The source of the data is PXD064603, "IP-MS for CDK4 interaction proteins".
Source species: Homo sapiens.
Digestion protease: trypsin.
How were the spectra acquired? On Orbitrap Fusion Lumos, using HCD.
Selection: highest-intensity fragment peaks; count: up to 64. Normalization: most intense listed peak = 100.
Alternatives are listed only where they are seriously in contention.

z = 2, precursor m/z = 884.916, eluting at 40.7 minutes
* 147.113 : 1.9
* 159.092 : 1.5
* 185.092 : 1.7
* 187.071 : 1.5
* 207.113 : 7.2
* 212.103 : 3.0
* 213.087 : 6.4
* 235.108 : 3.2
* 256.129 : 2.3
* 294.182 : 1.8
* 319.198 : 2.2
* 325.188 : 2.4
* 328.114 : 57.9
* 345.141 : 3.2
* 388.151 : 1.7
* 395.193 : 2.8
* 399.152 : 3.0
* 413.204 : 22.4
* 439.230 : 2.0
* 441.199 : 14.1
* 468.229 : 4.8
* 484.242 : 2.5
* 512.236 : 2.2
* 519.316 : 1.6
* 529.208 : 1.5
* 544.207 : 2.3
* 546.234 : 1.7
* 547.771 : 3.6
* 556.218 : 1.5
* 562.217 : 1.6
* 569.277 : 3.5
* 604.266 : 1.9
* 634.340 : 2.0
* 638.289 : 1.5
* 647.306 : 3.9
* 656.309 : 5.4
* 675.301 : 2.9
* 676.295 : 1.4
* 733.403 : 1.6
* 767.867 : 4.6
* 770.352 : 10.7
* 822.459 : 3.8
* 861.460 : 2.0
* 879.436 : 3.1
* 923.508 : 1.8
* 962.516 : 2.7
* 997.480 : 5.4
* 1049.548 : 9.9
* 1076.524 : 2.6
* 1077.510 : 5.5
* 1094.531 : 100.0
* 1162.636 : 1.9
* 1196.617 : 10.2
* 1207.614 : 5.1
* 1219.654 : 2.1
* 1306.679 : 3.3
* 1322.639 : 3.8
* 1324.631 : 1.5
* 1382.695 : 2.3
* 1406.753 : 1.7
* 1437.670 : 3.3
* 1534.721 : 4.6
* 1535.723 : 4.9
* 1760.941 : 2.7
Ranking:
#1 YAPDDIPNINSTC(+71.04)FK (confidence 0.90)
PTMs: propionamide on C13
Theoretical neutral mass: 1767.8138 Da
Backbone bonds with an ion: 12 of 14
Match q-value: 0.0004
Protein match: Afadin (AFDN, P55196)
Order taken from the database: Y1-A2, N8-I9
Ion assignments:
147.113,y1 +K
294.182,y2 +F
468.229,y3 +C(+71.04)
569.277,y4 +T
656.309,y5 +S
770.352,y6 +N
997.480,y8 +NI
1094.531,y9 +P
547.771,y9^2+
1207.614,y10 +I
1322.639,y11 +D
1437.670,y12 +D
1534.721,y13 +P
767.867,y13^2+
235.108,b2 +YA
562.217,b5 +PDD
675.301,b6 +I
1076.524,y9-18
1077.510,y9-17
544.207,b5-18
207.113,a2
647.306,a6
185.092,int(PD-28)
212.103,int(PN)
213.087,int(PD)
325.188,int(IPN)
328.114,int(PDD)
399.152,int(APDD)
439.230,int(PNIN)
441.199,int(PDDI)
1535.723,y13 isotope